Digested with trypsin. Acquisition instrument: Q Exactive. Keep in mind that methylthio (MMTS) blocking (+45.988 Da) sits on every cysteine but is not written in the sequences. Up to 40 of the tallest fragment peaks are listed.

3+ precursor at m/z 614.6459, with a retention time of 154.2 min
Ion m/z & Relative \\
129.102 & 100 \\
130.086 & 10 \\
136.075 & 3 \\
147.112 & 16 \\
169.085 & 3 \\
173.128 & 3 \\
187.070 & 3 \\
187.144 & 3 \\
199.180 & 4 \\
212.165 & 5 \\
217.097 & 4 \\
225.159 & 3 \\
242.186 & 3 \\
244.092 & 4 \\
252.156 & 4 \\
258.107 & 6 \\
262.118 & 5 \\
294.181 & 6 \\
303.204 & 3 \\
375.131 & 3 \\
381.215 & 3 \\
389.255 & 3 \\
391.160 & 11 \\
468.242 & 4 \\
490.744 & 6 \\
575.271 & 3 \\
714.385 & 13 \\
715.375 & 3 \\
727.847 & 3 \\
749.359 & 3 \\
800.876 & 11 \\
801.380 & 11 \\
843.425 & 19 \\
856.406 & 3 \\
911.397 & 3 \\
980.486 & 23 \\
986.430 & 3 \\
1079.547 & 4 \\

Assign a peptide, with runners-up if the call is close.
LKFNEMVHEVFSSFK (99%)

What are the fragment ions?
129.102 is y1-18; 130.086 is y1-17; 147.112 is y1; 225.159 is b2-17; 242.186 is b2; 244.092 is int. NE; 252.156 is b4^2; 262.118 is int. FN; 294.181 is y2; 375.131 is int. NEM; 381.215 is y3; 389.255 is b3; 391.160 is int. FNE; 468.242 is y4; 490.744 is y8^2; 714.385 is y6; 800.876 is y13^2; 801.380 is y13^2 isotope; 843.425 is y7; 856.406 is y14-17^2; 980.486 is y8; 1079.547 is y9

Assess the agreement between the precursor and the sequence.
With a calculated m/z of 614.6467, the error comes to -1.3 ppm.

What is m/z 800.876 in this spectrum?
m/z 800.876 is y13^2: the last 13 residues (FNEMVHEVFSSFK), charge 2+.

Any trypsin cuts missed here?
1; cleavage was missed after K2.

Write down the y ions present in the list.
y1, y2, y3, y4, y6, y7, y8, y9 and y13.